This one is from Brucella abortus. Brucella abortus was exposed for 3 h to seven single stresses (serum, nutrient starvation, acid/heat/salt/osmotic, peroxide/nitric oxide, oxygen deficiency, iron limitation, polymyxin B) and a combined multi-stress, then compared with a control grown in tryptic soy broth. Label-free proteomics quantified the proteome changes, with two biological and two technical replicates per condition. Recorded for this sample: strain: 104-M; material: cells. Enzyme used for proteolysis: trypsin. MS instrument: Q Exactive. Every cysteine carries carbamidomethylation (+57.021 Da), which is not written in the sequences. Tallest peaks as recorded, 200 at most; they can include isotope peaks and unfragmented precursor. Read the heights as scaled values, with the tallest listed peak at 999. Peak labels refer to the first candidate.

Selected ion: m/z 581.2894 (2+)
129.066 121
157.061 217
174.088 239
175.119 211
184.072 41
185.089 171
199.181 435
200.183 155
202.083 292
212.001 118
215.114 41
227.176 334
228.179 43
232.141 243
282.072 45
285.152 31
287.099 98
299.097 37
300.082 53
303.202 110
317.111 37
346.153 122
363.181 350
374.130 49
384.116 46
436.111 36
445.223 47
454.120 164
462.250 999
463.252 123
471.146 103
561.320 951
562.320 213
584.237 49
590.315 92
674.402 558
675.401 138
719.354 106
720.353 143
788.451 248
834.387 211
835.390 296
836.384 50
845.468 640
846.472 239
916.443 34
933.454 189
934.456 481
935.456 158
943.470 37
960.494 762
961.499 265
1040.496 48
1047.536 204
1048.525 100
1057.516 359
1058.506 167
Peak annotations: y1 at 175.119; y2 at 232.141; y3 at 363.181; y4 at 462.250; y5 at 561.320; y6 at 674.402; y7 at 788.451; y8 at 845.468; y9 at 960.494; y10 at 1047.536; b2 at 202.083; b3 at 317.111; b4 at 374.130; y2-NH3 at 215.114; y3-NH3 at 346.153; y4-NH3 at 445.223; y9-NH3 at 943.470; b2-H2O at 184.072; b3-H2O at 299.097; b3-NH3 at 300.082; b5-NH3 at 471.146; b6-NH3 at 584.237; a2 at 174.088; internal DGN at 287.099; y4 isotope at 463.252; y5 isotope at 562.320; y6 isotope at 675.401; y8 isotope at 846.472; y9 isotope at 961.499
Best match: NSDGNLVVMGR
Conf.: 0.99
Molecular formula: C46H80N16O17S; Calculated mass: 1160.5608 Da; Error: +3.0 ppm; Bonds covered: 10 of 10; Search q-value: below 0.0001; Measured neutral mass: 1160.564 Da
Likely co-fragmented peptide: LLVDEGTEGVK (2+), giving b2 at 227.176; y3 at 303.202; y6 at 590.315; y7 at 719.354; y8 at 834.387; y9 at 933.454